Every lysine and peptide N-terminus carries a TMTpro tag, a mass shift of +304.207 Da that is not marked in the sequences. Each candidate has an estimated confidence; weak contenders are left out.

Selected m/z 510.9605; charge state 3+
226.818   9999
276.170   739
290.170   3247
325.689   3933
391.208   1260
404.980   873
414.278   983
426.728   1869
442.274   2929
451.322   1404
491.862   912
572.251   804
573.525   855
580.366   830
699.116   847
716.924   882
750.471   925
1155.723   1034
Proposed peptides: {"HHAMAVEK": "secure"}
Chemical formula: C55[13C]14H113N15[15N]4O17S | Monoisotopic mass: 1529.8634 Da | Precursor mass error: -2.4 ppm | Matched intensity: 51% | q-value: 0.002 | Source protein: Shikimate synthase (aroK, Q6MHP6) | Location: 156-163 | Taxon: Bdellovibrio bacteriovorus | Order taken from the database: none
Peak annotations:
| m/z | ion |
|---|---|
| 451.322 | y1 |
| 580.366 | y2 |
| 750.471 | y4 |
| 442.274 | b1 |
| 290.170 | b2++ |
| 325.689 | b3++ |
| 391.208 | b4++ |
| 426.728 | b5++ |
| 414.278 | a1 |

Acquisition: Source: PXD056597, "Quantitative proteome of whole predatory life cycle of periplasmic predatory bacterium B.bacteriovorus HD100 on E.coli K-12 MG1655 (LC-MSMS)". The biological source of the sample is Bdellovibrio bacteriovorus HD100. Sample conditions: strain: HD100 and K-12 MG1655; material: cell pellet; genotype: wild type; medium: Ca/HEPES buffer. Protein cleavage by trypsin. MS used: Orbitrap Fusion Lumos.